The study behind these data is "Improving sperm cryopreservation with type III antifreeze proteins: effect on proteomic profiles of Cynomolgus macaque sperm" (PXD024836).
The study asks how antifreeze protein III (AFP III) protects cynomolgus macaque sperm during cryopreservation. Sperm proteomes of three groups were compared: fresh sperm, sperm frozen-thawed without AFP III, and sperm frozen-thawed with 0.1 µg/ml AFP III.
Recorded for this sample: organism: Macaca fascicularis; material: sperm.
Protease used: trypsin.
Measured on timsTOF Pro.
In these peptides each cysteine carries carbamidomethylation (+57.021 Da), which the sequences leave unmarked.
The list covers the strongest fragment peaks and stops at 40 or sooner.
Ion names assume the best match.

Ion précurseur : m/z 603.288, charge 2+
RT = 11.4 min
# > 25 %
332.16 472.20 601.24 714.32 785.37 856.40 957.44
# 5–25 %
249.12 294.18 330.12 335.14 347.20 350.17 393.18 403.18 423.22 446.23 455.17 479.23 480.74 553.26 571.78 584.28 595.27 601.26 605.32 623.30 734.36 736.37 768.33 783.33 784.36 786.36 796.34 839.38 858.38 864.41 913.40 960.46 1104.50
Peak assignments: 335.14 = y_2 +CR | 472.20 = y_3 +H | 601.24 = y_4 +E | 714.32 = y_5 +L | 785.37 = y_6 +A | 393.18 = y_6^2+ | 856.40 = y_7 +A | 957.44 = y_8 +T | 479.23 = y_8^2+ | 1104.50 = y_9 +F | 249.12 = b_2 +TF | 350.17 = b_3 +T | 605.32 = b_6 +AAL | 734.36 = b_7 +E | 455.17 = y_3-NH3 | 768.33 = y_6-NH3 | 839.38 = y_7-NH3 | 332.16 = b_3-H2O
Assignment: TFTAALEHCR
Confidence: 99%
Modifications: only the fixed ones; Formula: C51H80N16O16S; Share of listed intensity explained: 68%; Backbone bonds with an ion: 8 of 9; Peptide ends: one end was not made by the enzyme; Order not fixed by the main ion series: C9-R10